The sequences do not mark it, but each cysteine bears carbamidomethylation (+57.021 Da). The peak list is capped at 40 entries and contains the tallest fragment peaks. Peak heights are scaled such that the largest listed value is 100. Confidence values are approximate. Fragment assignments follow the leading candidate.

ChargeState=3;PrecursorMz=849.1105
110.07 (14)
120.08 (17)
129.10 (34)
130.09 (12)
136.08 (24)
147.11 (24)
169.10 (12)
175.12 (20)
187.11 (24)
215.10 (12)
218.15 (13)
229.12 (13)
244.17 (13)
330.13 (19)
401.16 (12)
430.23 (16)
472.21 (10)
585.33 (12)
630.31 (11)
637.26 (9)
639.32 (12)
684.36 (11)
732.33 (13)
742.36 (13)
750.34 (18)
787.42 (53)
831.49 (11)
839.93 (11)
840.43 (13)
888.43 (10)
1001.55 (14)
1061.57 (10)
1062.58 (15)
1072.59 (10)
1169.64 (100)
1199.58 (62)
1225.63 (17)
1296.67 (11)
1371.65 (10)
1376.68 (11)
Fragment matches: 1169.64 = y11; 787.42 = y7; 129.10 = y1-H2O; 147.11 = y1; 750.34 = b6; 430.23 = y4-H2O; 1001.55 = y9; 110.07 = imm(H); 732.33 = b6-H2O; 169.10 = int. PA; 130.09 = y1-NH3; 585.33 = y11++; 630.31 = b11-H2O++; 1376.68 = b12; 1072.59 = y10; 637.26 = b5
Possible identities: {"(ac)-AHEEQLKEAQAVPATLPELEATK": "35%", "other": "65%"}
Measured neutral mass: 2544.310 Da

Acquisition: The sample material stems from Homo sapiens. Protein cleavage by trypsin. Instrument used: Q Exactive HF.